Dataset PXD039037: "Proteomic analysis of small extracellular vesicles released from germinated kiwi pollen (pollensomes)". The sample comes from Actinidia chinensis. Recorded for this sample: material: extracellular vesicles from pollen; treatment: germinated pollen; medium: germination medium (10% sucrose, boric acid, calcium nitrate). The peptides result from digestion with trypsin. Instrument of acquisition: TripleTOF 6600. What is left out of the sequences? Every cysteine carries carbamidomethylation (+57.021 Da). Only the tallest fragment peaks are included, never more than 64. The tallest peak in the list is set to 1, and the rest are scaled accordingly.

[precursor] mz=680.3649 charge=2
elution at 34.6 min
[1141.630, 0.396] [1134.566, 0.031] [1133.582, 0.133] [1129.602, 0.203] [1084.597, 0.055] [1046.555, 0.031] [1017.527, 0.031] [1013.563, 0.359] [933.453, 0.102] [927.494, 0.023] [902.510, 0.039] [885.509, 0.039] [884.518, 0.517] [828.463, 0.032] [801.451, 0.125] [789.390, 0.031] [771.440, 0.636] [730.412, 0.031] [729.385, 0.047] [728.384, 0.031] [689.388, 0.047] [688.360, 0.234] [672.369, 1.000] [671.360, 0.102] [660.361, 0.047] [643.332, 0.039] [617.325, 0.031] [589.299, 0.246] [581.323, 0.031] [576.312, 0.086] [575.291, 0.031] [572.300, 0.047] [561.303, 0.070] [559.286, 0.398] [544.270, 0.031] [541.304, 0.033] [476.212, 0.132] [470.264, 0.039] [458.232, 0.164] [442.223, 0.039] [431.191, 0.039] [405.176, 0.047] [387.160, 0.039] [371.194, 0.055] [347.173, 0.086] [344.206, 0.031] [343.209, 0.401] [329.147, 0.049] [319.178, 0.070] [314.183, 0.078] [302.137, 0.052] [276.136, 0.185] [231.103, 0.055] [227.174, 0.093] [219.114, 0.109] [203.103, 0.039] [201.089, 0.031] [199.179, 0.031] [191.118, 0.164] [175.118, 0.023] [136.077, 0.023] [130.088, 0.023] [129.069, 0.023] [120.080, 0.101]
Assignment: AFGAELVLTDPAR
Probability: 99%
PTMs: none; Formula: C61H98N16O19; Error: -3.1 ppm; Intensity explained: 76%; Cleavages seen: 10 of 12
Ions assigned: {"120.080": "immonium F", "175.118": "y(1)", "191.118": "a(2)", "201.089": "AE internal", "219.114": "b(2)", "276.136": "b(3)", "319.178": "a(4)", "343.209": "y(3)", "347.173": "b(4)", "371.194": "GAEL internal", "405.176": "FGAE internal", "458.232": "y(4)", "476.212": "b(5)", "559.286": "y(5)", "561.303": "a(6)", "589.299": "b(6)", "671.360": "prec-H2O^2+", "672.369": "y(6)", "688.360": "b(7)", "771.440": "y(7)", "801.451": "b(8)", "884.518": "y(8)", "902.510": "b(9)", "1013.563": "y(9)", "1017.527": "b(10)", "1084.597": "y(10)", "1141.630": "y(11)"}